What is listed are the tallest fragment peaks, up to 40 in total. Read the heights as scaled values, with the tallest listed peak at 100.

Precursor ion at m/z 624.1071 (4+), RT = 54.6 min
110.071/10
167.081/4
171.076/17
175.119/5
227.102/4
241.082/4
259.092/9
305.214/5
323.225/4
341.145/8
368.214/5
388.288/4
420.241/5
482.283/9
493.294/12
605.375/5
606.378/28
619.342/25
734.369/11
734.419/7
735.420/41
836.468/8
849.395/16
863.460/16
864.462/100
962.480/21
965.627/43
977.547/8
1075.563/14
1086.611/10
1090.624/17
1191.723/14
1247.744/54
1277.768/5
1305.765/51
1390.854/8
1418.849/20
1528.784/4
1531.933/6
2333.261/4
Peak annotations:
y1 +R: 175.119
y4 +GHI: 482.283
y5 +H: 619.342
y6 +D: 734.369
y7 +D: 849.395
y8 +L: 962.480
y9 +L: 1075.563
y13: 1528.784
b1 +[TMTpro]-D: 420.241
b3 +LK[TMTpro]: 965.627
b5 +PE: 1191.723
b6 +N: 1305.765
b7 +I: 1418.849
b8 +L: 1531.933
a6: 1277.768
a7: 1390.854
int(PEN): 341.145
imm(H): 110.071
cleaved tag: 305.214
Peptide matches:
* [TMTpro]-DLK[TMTpro]PENILLDDHGHIR | very high, 99%
Elemental formula: C98[13C]14H183N27[15N]4O32
Calculated mass: 2492.3997 Da
Mass error: -0.1 ppm
Explained intensity: 44%
Backbone bonds with an ion: 11 of 15
Observed mass: 2492.399 Da
Order taken from the database: L2-K3, P4-E5, G13-I15

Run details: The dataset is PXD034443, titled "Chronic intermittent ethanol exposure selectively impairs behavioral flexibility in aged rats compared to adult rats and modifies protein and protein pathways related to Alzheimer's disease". Taxon: Rattus norvegicus. Conditions of this sample: material: hippocampus; time: aged (70 weeks old at start); tmt mix: ethanol gavage and water gavage rats; fraction: 24. Enzyme used for proteolysis: trypsin. Instrument: Q Exactive HF.